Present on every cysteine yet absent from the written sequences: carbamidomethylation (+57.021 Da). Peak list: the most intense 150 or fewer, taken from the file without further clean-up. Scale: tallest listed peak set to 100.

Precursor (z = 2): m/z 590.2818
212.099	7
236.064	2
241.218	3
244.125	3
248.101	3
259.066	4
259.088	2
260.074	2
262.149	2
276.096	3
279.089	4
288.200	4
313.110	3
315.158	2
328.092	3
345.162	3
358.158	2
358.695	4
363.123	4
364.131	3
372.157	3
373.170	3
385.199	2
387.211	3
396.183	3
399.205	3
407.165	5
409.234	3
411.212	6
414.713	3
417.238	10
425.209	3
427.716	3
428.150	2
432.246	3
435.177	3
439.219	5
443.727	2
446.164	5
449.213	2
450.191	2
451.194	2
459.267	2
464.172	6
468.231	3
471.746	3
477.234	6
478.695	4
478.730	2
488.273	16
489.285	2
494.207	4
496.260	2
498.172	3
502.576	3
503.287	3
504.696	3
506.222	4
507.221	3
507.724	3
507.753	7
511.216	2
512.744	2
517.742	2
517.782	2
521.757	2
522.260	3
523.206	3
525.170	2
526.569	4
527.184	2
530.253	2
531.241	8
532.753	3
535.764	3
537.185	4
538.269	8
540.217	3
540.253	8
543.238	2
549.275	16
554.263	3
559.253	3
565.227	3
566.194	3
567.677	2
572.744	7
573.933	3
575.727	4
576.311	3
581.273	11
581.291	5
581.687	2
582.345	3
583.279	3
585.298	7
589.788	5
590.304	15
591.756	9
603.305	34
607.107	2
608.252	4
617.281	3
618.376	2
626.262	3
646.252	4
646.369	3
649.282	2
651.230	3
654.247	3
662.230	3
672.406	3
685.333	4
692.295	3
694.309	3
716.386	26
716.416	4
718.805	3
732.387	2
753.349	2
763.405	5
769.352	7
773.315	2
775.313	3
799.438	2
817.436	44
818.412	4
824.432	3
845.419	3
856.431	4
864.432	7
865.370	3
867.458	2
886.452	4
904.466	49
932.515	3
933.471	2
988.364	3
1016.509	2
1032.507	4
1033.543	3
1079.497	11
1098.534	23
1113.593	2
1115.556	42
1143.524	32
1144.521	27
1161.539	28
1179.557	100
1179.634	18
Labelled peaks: 288.20 y2; 417.24 y3; 488.27 y4; 603.31 y5; 716.39 y6; 358.70 y6²⁺; 817.44 y7; 904.47 y8; 1032.51 y9; 276.10 b2; 363.12 b3; 464.17 b4; 692.30 b6; 585.30 y5-H2O; 886.45 y8-H2O; 443.73 y8-H2O²⁺; 507.75 y9-H2O²⁺; 212.10 b2-CH4SO; 446.16 b4-H2O; 559.25 b5-H2O; 248.10 a2; 581.29 precursor-H2O²⁺; 1179.56 precursor
Rank 1: M[+15.9949]QSTLDAEIR
Chance of being right: 0.99
Not ruled out: nothing close
Chemical formula: C47H82N14O19S | Mass error: -9.4 ppm | Backbone bonds with an ion: 8 of 9 | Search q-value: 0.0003 | Precursor neutral mass: 1178.549 Da | Cleavage: one end was not made by the enzyme | Stretches of unproven order: I9-R10

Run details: Proteins were cut into peptides with trypsin.